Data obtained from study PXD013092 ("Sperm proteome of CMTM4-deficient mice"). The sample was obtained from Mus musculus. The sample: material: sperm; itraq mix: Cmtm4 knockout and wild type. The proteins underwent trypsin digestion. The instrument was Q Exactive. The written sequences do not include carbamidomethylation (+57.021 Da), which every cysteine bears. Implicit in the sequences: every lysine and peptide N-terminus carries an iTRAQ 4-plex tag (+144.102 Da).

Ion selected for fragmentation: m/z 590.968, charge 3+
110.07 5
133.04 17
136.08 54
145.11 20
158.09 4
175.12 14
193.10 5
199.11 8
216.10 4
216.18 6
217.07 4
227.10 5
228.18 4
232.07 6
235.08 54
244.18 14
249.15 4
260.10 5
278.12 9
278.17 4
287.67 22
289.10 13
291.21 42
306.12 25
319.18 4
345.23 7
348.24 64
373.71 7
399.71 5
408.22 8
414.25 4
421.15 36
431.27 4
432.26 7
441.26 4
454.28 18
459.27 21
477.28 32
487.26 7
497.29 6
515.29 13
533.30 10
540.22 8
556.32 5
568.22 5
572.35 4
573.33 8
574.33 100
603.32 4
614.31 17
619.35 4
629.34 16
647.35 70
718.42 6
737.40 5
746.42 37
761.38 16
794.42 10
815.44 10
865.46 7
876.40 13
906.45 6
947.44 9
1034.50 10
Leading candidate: VTSTNVCAGYPEGK (near certain)
Molecular formula: C70[13C]6H123N19[15N]2O25S
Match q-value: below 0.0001
Protein: Acrosin (Acr, P23578)
Protein positions: 220-233
Species: Mus musculus
Order not shown by the fragments: none
Interpreted peaks:
ion	m/z
y1	291.21
y2	348.24
y3	477.28
y4	574.33
y4^2+	287.67
y5	737.40
y6	794.42
y7	865.46
b1	244.18
b2	345.23
b3	432.26
b4	533.30
b5	647.35
b6	746.42
b7	906.45
b9	1034.50
y3-18	459.27
y4-18	556.32
b3-18	414.25
b4-18	515.29
b5-18	629.34
a1	216.18
a5	619.35
a6	718.42
int PE-28	199.11
int TN	216.10
int PE	227.10
int CA	232.07
int CAG	289.10
Imm-C(cam)	133.04
Imm-Y	136.08
whole tag	145.11